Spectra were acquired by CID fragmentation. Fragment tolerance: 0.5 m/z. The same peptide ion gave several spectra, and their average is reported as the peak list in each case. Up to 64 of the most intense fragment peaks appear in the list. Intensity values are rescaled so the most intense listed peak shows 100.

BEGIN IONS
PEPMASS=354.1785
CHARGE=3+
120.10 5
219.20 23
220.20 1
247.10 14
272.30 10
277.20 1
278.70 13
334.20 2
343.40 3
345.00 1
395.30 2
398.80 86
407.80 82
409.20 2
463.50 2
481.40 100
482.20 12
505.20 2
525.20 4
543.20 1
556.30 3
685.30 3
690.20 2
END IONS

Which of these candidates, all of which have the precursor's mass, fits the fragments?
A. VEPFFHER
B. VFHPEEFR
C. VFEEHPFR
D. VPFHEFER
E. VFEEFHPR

E fits best.

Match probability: 0.99
Peak annotations:
m/z 120.10: imm F
m/z 219.20: a2
m/z 247.10: b2
m/z 272.30: y6+++ or y2
m/z 278.70: y4++
m/z 334.20: y5-H2O++
m/z 343.40: y5++
m/z 398.80: y6-H2O++
m/z 407.80: y6++
m/z 409.20: y3
m/z 481.40: y7++
m/z 505.20: b4
m/z 556.30: y4
m/z 685.30: y5